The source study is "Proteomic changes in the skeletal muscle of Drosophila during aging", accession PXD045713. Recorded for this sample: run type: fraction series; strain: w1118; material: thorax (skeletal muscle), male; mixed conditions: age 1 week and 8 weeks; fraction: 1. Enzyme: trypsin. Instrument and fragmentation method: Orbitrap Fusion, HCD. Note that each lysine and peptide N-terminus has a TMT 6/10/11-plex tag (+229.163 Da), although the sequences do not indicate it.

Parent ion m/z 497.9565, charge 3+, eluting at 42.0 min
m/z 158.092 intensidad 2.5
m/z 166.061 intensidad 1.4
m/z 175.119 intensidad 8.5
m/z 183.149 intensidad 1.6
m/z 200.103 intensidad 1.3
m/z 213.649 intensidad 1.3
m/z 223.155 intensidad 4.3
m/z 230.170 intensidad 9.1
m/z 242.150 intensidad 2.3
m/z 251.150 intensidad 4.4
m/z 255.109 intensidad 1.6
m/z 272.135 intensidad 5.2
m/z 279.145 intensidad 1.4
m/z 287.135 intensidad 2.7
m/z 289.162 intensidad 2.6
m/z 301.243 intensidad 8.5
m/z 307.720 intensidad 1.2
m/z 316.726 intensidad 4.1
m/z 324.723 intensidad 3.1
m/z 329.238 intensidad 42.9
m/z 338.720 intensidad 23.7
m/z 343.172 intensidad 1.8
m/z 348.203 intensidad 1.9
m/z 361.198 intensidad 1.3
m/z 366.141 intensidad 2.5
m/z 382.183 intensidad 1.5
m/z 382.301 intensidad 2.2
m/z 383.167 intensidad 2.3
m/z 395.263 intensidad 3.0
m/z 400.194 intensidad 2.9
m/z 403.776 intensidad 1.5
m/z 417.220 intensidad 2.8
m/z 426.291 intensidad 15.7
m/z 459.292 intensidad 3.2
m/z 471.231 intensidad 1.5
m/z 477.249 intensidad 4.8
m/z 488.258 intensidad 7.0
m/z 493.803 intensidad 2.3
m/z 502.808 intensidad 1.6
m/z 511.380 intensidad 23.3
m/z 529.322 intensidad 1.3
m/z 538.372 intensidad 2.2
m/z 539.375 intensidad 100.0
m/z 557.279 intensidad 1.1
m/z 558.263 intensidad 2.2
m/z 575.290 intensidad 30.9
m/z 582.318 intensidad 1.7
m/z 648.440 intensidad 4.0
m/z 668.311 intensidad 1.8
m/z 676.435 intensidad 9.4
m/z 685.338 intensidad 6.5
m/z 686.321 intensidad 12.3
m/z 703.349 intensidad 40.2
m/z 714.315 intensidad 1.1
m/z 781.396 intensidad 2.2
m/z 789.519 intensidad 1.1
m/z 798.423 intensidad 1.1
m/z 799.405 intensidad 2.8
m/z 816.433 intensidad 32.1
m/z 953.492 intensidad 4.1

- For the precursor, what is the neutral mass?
  Taking the proton mass 1.00728 off the m/z and then multiplying by 3 gives 1490.848 Da.

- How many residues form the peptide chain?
  Length: 11 residues.

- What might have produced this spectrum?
  * VPIHLQSAQNR [99%]

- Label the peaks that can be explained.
  175.119 -> y1 +R, 289.162 -> y2 +N, 417.220 -> y3 +Q, 488.258 -> y4 +A, 575.290 -> y5 +S, 703.349 -> y6 +Q, 816.433 -> y7 +L, 953.492 -> y8 +H, 477.249 -> y8 2+, 582.318 -> y10 2+ +PI, 329.238 -> b1 +V, 426.291 -> b2 +P, 539.375 -> b3 +I, 676.435 -> b4 +H, 338.720 -> b4 2+, 789.519 -> b5 +L, 395.263 -> b5 2+, 459.292 -> b6 2+ +Q, 502.808 -> b7 2+ +S, 158.092 -> y1-NH3, 272.135 -> y2-NH3, 400.194 -> y3-NH3, 471.231 -> y4-NH3, 557.279 -> y5-H2O, 558.263 -> y5-NH3, 279.145 -> y5-H2O 2+, 685.338 -> y6-H2O, 686.321 -> y6-NH3, 343.172 -> y6-H2O 2+, 798.423 -> y7-H2O, 799.405 -> y7-NH3, 493.803 -> b7-H2O 2+, 529.322 -> b8-H2O 2+, 301.243 -> a1, 511.380 -> a3, 648.440 -> a4, 200.103 -> internal AQ, 223.155 -> internal IH-CO, 242.150 -> internal LQ, 251.150 -> internal IH, 287.135 -> internal QSA, 348.203 -> internal PIH, 230.170 -> tag ion

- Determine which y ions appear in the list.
  y1, y2, y3, y4, y5, y6, y7, y8 and y10.